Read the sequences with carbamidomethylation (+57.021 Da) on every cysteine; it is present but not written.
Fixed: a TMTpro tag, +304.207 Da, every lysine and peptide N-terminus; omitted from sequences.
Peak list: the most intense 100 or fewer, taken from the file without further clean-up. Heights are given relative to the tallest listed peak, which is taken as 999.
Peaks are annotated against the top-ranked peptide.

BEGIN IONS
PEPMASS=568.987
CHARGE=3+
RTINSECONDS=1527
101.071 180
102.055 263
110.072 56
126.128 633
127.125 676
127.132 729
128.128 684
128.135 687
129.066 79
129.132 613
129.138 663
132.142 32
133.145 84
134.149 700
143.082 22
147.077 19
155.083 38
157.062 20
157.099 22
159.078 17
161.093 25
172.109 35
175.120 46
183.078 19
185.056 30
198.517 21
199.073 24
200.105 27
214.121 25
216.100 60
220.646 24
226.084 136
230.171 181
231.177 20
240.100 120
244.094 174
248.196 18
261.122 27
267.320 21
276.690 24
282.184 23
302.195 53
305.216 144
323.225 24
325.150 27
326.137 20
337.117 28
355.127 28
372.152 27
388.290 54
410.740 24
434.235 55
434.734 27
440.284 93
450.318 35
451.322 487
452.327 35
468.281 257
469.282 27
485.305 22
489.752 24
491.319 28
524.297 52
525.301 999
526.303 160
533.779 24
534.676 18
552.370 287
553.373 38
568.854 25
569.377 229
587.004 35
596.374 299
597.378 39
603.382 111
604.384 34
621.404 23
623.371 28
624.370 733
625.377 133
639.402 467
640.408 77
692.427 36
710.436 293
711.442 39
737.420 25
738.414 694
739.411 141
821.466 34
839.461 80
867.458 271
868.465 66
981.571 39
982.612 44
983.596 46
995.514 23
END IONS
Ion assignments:
101.071,immonium Q
102.055,immonium E
126.128,tag reporter
127.125,tag reporter
127.132,tag reporter
128.128,tag reporter
128.135,tag reporter
129.132,tag reporter
129.138,tag reporter
132.142,tag reporter
133.145,tag reporter
134.149,tag reporter
157.099,int. GV
159.078,int. AS
172.109,int. QA-CO
200.105,int. QA
214.121,int. VN
216.100,int. NE-CO
226.084,int. NE-H2O
244.094,int. NE
276.690,y2 2+
305.216,tag ion
372.152,int. NEQ
440.284,a1
451.322,y1
452.327,y1 iso1
468.281,b1
469.282,b1 iso1
525.301,b2
526.303,b2 iso1
552.370,y2
553.373,y2 iso1
596.374,a3
597.378,a3 iso1
624.370,b3
625.377,b3 iso1
639.402,y3
640.408,y3 iso1
692.427,y4-H2O
710.436,y4
711.442,y4 iso1
738.414,b4
739.411,b4 iso1
821.466,y5-NH3
839.461,a5
867.458,b5
868.465,b5 iso1
995.514,b6
Peptide candidates: {"YGVNEQASTK": 0.99}
Molecular formula: C62[13C]14H123N15[15N]4O24 | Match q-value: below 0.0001 | Protein match: Rho GTPase-activating protein 21 (Arhgap21, Q6DFV3) | Protein positions: 299-308 | Species: Mus musculus

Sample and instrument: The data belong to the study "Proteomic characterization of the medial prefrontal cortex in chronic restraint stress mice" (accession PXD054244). Origin (species): Mus musculus. Proteins were digested with trypsin. Recorded on Orbitrap Fusion Lumos.